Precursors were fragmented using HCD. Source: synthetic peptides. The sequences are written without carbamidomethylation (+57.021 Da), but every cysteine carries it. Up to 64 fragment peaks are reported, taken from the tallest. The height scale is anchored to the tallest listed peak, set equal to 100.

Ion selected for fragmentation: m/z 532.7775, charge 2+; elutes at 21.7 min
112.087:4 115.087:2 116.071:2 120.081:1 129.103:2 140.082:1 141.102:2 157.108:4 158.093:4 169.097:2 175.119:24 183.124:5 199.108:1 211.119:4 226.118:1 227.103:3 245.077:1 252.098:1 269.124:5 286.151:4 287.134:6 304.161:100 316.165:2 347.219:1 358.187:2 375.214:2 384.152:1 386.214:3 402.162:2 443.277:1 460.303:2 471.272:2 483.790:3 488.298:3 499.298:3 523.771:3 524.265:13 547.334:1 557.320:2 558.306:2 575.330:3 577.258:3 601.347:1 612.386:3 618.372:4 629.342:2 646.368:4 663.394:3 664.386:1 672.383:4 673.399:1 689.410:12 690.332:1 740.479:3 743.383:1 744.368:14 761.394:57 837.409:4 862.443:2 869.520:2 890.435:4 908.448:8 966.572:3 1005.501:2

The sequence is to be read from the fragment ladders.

Since the precursor at m/z 532.7775 has charge 2+, its neutral mass is 1063.540 Da.

y ions, from the C-terminus, starting at water plus a proton (19.018):
y1 175.119: +156.101 = R
y2 304.161: +129.042 = E
y(n) 577.258: +273.097 = a gap that fits C(+57.02) + L/I, or S + W (order open)
y(n) 837.409: +260.151 = a gap that fits F + L/I (order open)
y(n) 908.448: +71.039 = A
What is left from the last y ion to MH+: 156.10 = R

b series, N-terminal residue first, counted from a proton (1.007):
b(n) 375.214: +374.207 = an open gap
b(n) 488.298: +113.084 = L/I
b(n) 575.330: +87.032 = S
b(n) 646.368: +71.038 = A
b(n) 761.394: +115.026 = D
b(n) 890.435: +129.041 = E
From the last b ion to the whole peptide (MH+ - H2O): 156.10 = R

b 375.214 plus y 837.409 differs from the neutral mass plus two protons by 147.07 = F

Peptide: RAFLSADER | calculated mass: 1063.541 Da. The masses do not tell L from I, so that choice is not read from the ladders.

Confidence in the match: 0.99
Ion assignments: {"imm R-NH3": 112.087, "imm F": 120.081, "y1-H2O": 157.108, "y1-NH3": 158.093, "y1": 175.119, "b2-NH3": 211.119, "internal-DE": 245.077, "y2-H2O": 286.151, "y2-NH3": 287.134, "y2": 304.161, "a3": 347.219, "b3-NH3": 358.187, "b3": 375.214, "y3-NH3": 402.162, "a4": 460.303, "b4-NH3": 471.272, "b4": 488.298, "prec-H2O++": 523.771, "prec-NH3++": 524.265, "a5": 547.334, "b5-H2O": 557.320, "b5-NH3": 558.306, "b5": 575.330, "y5": 577.258, "a6": 618.372, "b6-NH3": 629.342, "b6": 646.368, "b7-H2O": 743.383, "b7-NH3": 744.368, "b7": 761.394, "y7": 837.409, "a8": 862.443, "b8": 890.435, "y8": 908.448}